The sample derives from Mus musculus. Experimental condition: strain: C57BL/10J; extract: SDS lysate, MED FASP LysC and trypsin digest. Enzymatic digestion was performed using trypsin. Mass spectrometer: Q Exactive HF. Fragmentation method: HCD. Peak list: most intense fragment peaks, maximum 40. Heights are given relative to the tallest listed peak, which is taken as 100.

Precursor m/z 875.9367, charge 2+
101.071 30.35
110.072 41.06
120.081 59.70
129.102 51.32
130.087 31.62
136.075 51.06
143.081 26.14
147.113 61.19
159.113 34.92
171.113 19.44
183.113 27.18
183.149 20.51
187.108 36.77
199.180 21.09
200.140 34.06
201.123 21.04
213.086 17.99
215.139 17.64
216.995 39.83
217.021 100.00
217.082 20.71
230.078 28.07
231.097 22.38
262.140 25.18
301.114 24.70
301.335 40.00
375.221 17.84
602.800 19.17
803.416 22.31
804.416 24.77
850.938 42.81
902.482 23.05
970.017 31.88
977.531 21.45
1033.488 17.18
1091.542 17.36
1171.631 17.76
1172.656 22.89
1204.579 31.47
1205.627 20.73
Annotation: y1 (147.113); y8 (977.531); y10 (1205.627); b2 (187.108); y1-H2O (129.102); y1-NH3 (130.087); a2 (159.113); immonium Q (101.071); immonium F (120.081)
Likeliest peptide: SVTEEDLEEFQLALK
Certainty: 0.55
Lower-ranked matches: none in contention